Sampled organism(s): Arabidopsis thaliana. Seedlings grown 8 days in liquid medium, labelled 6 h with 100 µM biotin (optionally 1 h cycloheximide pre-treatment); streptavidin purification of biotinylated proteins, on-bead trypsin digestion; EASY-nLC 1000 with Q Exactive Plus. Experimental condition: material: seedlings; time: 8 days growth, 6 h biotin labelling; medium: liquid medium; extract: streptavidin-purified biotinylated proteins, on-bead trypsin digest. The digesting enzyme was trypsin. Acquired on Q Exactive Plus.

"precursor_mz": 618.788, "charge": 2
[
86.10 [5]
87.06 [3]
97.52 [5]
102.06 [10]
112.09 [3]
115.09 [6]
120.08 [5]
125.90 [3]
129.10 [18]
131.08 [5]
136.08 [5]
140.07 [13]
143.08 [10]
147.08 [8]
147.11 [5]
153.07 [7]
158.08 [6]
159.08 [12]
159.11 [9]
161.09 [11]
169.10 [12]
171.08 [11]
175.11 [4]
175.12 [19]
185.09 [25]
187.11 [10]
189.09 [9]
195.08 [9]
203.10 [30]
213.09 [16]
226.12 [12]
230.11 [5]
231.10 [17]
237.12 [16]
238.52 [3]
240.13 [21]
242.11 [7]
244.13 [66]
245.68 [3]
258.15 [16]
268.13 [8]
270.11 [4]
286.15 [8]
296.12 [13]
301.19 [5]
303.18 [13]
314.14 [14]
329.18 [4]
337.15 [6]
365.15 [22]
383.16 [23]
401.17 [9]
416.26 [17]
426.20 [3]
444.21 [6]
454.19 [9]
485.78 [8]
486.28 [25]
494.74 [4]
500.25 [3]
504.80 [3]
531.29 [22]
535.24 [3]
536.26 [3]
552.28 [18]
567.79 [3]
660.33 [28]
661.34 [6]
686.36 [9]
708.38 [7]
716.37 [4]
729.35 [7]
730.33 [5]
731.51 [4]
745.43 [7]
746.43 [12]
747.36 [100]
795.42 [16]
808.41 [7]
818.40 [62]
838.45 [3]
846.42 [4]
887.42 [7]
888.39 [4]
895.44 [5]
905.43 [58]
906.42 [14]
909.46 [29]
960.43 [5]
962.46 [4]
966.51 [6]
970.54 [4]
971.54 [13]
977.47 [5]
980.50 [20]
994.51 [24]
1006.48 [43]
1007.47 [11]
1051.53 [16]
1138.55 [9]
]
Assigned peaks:
m/z 86.10: imm(L/I)
m/z 102.06: a1
m/z 112.09: imm(R-NH3)
m/z 175.12: y1
m/z 203.10: a2
m/z 213.09: b2-H2O
m/z 231.10: b2
m/z 286.15: y2-NH3
m/z 303.18: y2
m/z 314.14: b3-H2O
m/z 401.17: b4-H2O
m/z 416.26: y3
m/z 444.21: y8-H2O^2+
m/z 494.74: y9-H2O^2+
m/z 531.29: y4
m/z 660.33: y5
m/z 729.35: y6-H2O
m/z 730.33: y6-NH3
m/z 747.36: y6
m/z 818.40: y7
m/z 887.42: y8-H2O
m/z 905.43: y8
m/z 1006.48: y9
Putative peptide: ETTSASEDIQR [secure, 99%]
Elemental formula: C48H81N15O23
Calculated mass: 1235.5630 Da
Share of listed intensity explained: 39%
Cleavages seen: 9 of 10
Protein match: Uridine kinase-like protein 4 (UKL4, O65583)
Location: 37-47
Organism: Arabidopsis thaliana
Residues the ladder does not order: E1-T2
Apparently also in the isolation window: VSAANSRPPNPQ (2+), giving y1 147.08, b2 187.11, y2 244.13, b3 258.15, b4 329.18, y5 552.28, b7 686.36, y6 708.38, y7 795.42, y8 909.46, y9 980.50, b10 994.51, y10 1051.53